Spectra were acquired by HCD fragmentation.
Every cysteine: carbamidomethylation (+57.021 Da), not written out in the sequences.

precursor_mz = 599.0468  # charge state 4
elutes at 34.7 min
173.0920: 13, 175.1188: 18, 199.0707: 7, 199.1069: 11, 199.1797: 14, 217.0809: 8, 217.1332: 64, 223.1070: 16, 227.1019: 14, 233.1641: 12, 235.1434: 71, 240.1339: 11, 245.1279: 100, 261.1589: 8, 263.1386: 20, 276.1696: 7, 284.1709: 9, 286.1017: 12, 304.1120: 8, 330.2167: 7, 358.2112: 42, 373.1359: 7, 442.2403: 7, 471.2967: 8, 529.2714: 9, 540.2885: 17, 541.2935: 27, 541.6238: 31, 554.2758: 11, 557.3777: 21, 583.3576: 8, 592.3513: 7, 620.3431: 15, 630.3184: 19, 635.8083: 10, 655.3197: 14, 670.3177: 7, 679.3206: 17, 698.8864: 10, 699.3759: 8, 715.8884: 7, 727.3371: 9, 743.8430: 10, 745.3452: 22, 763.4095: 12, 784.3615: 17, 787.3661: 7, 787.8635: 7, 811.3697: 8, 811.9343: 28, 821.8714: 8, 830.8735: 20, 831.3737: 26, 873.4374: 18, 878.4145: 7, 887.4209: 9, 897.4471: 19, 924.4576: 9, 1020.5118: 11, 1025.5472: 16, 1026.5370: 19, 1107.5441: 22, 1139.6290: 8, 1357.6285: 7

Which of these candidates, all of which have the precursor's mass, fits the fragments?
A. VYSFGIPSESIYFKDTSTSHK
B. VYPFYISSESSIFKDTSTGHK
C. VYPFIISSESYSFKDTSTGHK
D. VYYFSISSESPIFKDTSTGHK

VYPFIISSESYSFKDTSTGHK (C). Matched b and y ions per candidate: 2 for A, 9 for B, 18 for C and 8 for D.

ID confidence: very high
Matched peaks: 284.1709 is y2, 442.2403 is y4, 529.2714 is y5, 630.3184 is y6, 745.3452 is y7, 873.4374 is y8, 1020.5118 is y9, 1107.5441 is y10, 554.2758 is y10(2+), 635.8083 is y11(2+), 1357.6285 is y12, 679.3206 is y12(2+), 743.8430 is y13(2+), 787.3661 is y14(2+), 830.8735 is y15(2+), 887.4209 is y16(2+), 263.1386 is b2, 620.3431 is b5, 727.3371 is y7-18, 670.3177 is y12-18(2+), 821.8714 is y15-18(2+), 878.4145 is y16-18(2+), 245.1279 is b2-18, 235.1434 is a2, 592.3513 is a5, 199.0707 is int(SE-18), 217.0809 is int(SE), 233.1641 is int(FI-28), 261.1589 is int(FI), 276.1696 is int(FK), 286.1017 is int(SSE-18), 304.1120 is int(SSE), 358.2112 is int(PFI), 471.2967 is int(PFII), 787.8635 is y14(2+) M+1, 831.3737 is y15(2+) M+1